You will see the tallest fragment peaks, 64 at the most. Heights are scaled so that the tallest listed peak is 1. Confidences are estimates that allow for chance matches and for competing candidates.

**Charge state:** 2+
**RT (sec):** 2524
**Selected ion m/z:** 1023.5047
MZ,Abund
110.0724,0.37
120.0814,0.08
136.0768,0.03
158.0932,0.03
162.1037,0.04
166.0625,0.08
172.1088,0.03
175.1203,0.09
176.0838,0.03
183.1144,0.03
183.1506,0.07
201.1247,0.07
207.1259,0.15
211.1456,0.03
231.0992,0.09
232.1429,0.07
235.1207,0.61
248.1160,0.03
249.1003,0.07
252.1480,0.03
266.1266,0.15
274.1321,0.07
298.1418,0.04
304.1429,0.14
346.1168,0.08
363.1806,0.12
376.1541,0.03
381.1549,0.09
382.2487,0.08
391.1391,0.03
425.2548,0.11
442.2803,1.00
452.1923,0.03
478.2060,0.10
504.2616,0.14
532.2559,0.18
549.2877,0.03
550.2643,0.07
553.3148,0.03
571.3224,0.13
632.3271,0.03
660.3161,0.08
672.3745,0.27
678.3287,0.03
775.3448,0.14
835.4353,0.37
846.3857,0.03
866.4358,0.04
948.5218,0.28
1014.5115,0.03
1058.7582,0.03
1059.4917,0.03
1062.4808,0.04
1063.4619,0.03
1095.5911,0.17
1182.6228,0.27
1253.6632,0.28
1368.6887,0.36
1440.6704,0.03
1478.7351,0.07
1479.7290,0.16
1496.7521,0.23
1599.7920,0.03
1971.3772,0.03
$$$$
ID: EVSPHQDASFLYTEPLGR (99%)
Chemical formula: C91H136N24O30
Monoisotopic mass: 2044.9854 Da
Precursor mass error: +4.6 ppm
Cleavages seen: 12 of 17
Taxon: Homo sapiens
Measured neutral mass: 2044.995 Da
Order taken from the database: E1-H5, P15-L16
Marked peaks:
* 175.1203 = y1
* 232.1429 = y2
* 442.2803 = y4
* 571.3224 = y5
* 672.3745 = y6
* 835.4353 = y7
* 948.5218 = y8
* 1095.5911 = y9
* 1182.6228 = y10
* 1253.6632 = y11
* 1368.6887 = y12
* 1496.7521 = y13
* 550.2643 = b5
* 678.3287 = b6
* 158.0932 = y1-NH3
* 425.2548 = y4-NH3
* 553.3148 = y5-H2O
* 1478.7351 = y13-H2O
* 1479.7290 = y13-NH3
* 298.1418 = b3-H2O
* 532.2559 = b5-H2O
* 660.3161 = b6-H2O
* 775.3448 = b7-H2O
* 846.3857 = b8-H2O
* 201.1247 = a2
* 1014.5115 = precursor-H2O++
* 183.1506 = int(PL-CO)
* 207.1259 = int(PH-CO)
* 211.1456 = int(PL)
* 231.0992 = int(TE)
* 235.1207 = int(PH)
* 266.1266 = int(HQ)
* 363.1806 = int(PHQ)
* 381.1549 = int(HQD)
* 452.1923 = int(HQDA)
* 478.2060 = int(PHQD)
* 110.0724 = Imm-H
* 120.0814 = Imm-F
* 136.0768 = Imm-Y

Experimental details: The sample was sourced from Homo sapiens. Frag. method: HCD.